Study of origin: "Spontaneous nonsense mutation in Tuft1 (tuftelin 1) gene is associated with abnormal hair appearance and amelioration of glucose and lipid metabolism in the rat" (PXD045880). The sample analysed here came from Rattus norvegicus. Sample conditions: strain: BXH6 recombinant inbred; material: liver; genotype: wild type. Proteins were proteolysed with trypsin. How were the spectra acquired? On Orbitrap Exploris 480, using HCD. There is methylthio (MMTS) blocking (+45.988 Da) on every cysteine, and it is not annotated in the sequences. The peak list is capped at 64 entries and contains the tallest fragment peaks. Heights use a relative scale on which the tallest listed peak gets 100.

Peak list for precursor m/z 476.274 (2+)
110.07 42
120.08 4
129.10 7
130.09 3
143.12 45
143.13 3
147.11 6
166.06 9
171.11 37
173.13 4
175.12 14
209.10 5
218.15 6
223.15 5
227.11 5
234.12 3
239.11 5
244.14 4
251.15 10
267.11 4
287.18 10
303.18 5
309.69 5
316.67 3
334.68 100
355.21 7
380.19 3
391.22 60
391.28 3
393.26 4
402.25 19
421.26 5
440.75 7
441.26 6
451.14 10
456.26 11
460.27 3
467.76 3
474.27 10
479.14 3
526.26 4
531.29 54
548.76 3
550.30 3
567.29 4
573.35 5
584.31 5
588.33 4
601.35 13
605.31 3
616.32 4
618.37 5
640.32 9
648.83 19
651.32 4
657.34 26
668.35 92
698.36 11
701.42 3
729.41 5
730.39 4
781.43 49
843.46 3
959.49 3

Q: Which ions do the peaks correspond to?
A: 175.12: y1; 303.18: y2; 402.25: y3; 531.29: y4; 668.35: y5; 334.68: y5^2; 781.43: y6; 391.22: y6^2; 440.75: y7^2; 171.11: b2; 421.26: b4; 550.30: b5; 651.32: y5-NH3; 143.12: a2; 393.26: a4; 467.76: precursor-NH3^2; 223.15: internal IH-CO; 239.11: internal HE-CO; 251.15: internal IH; 267.11: internal HE; 380.19: internal IHE; 110.07: immonium H

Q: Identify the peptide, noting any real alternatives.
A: AVIHEVQR (confidence 98%)